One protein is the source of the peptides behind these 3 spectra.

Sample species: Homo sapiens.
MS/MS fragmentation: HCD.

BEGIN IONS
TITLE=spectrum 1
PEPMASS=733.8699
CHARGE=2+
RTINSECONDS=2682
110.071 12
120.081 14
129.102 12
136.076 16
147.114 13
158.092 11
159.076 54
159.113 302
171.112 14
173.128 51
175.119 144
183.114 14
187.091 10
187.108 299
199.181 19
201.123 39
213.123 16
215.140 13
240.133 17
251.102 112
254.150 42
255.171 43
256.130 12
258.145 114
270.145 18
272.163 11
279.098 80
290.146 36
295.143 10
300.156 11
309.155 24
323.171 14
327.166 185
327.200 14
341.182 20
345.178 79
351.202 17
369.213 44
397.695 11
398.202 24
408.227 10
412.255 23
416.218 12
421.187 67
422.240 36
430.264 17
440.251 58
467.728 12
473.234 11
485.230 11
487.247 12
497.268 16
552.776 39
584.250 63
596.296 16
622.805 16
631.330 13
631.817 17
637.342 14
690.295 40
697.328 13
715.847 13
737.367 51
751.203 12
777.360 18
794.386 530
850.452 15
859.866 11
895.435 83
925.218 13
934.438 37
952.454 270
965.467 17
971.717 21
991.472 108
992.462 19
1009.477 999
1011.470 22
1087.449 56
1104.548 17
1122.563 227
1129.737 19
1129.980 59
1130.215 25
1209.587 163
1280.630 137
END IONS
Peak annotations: 175.119 [y1]; 290.146 [y2]; 421.187 [y3]; 584.250 [y4]; 697.328 [y5]; 794.386 [y6]; 895.435 [y7]; 952.454 [y8]; 1009.477 [y9]; 1122.563 [y10]; 1209.587 [y11]; 1280.630 [y12]; 187.108 [b2]; 258.145 [b3]; 345.178 [b4]; 158.092 [y1-17]; 777.360 [y6-17]; 934.438 [y8-18]; 467.728 [y8-18^2+]; 991.472 [y9-18]; 1104.548 [y10-18]; 552.776 [y10-18^2+]; 596.296 [y11-18^2+]; 631.817 [y12-18^2+]; 240.133 [b3-18]; 327.166 [b4-18]; 440.251 [b5-18]; 497.268 [b6-18]; 159.113 [a2]; 159.076 [int(AS)]; 171.112 [int(VA)]; 173.128 [int(SL-28)]; 183.114 [int(SL-18)]; 201.123 [int(SL)]; 254.150 [int(ASL-18)]; 256.130 [int(GTP)]; 272.163 [int(ASL)]; 369.213 [int(GTPL)]; 136.076 [Imm-Y]
Peptide: SVASLGGTPLYMDR, confident, 99%

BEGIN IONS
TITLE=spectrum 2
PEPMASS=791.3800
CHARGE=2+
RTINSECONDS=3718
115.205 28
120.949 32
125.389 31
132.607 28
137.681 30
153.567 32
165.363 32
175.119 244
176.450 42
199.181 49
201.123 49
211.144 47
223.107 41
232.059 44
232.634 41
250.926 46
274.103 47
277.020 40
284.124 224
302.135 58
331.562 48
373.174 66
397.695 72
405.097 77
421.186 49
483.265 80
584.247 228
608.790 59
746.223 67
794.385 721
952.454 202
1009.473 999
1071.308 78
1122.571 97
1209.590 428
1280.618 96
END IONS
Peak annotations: 175.119 [y1]; 421.186 [y3]; 584.247 [y4]; 794.385 [y6]; 952.454 [y8]; 1009.473 [y9]; 1122.571 [y10]; 1209.590 [y11]; 1280.618 [y12]; 302.135 [b3]; 373.174 [b4]; 284.124 [b3-18]; 201.123 [int(SL)]; 211.144 [int(PL)]
Peptide: DSVASLGGTPLYMDR, confident, 99%

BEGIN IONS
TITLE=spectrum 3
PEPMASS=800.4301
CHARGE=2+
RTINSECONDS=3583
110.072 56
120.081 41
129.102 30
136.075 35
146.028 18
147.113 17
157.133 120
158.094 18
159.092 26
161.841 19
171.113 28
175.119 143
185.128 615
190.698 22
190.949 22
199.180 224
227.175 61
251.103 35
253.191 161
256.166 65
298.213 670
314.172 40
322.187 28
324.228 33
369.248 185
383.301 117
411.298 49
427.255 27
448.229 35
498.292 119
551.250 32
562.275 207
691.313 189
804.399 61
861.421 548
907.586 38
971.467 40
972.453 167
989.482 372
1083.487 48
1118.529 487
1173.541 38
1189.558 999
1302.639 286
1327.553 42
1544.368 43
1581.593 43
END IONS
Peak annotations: 175.119 [y1]; 448.229 [y3]; 562.275 [y4]; 691.313 [y5]; 804.399 [y6]; 861.421 [y7]; 989.482 [y8]; 1118.529 [y9]; 1189.558 [y10]; 1302.639 [y11]; 185.128 [b2]; 298.213 [b3]; 411.298 [b4]; 158.094 [y1-17]; 971.467 [y8-18]; 972.453 [y8-17]; 551.250 [y9-17^2+]; 157.133 [a2]; 383.301 [a4]; 171.113 [int(GL)]; 199.180 [int(LI-28)]; 227.175 [int(LI)]; 314.172 [int(IAE)]; 369.248 [int(ALIA)]; 427.255 [int(LIAE)]; 159.092 [Imm-W]
Peptide: LALIAEQGLENSWR, confident, 99%

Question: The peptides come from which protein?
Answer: Alanine--glyoxylate aminotransferase (AGXT, P21549).

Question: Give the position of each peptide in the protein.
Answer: DSVASLGGTPLYMDR (183-197), SVASLGGTPLYMDR (184-197), LALIAEQGLENSWR (276-289).

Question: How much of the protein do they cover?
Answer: 29 of 392 residues, which is 7%.